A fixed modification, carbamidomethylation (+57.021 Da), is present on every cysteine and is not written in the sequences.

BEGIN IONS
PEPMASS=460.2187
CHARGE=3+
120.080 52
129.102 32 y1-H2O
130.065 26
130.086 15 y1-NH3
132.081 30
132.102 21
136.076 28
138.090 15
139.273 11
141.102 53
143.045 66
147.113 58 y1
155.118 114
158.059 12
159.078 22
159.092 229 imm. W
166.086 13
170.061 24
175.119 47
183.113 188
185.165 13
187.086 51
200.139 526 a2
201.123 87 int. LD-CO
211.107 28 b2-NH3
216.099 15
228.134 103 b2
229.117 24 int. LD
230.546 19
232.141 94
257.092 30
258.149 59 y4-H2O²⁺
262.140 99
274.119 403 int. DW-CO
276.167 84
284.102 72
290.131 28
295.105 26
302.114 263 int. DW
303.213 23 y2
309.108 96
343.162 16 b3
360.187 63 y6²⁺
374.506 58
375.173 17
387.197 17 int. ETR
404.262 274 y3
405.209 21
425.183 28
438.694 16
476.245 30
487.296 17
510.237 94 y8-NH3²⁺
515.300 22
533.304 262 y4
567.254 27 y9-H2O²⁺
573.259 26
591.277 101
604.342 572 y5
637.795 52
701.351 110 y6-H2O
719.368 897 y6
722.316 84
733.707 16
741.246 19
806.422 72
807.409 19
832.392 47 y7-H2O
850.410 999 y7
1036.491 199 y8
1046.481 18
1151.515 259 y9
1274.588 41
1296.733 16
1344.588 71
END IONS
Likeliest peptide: NLDWMDAETRK
Certainty: high
Runners-up: none close
Bonds covered: 9 of 10; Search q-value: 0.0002; Measured neutral mass: 1377.634 Da

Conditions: The study covers Spodoptera frugiperda and Trichoplusia ni. Sample details: strain: High Five; material: cells; extract: tryptic peptides, high pH reversed-phase prefractionated; method: MaxQuant Andromeda peak list, HCD FTMS. Protein digestion was performed with trypsin. Peaks come from MaxQuant's processed lists, in which most multiply charged fragments are given as 1+.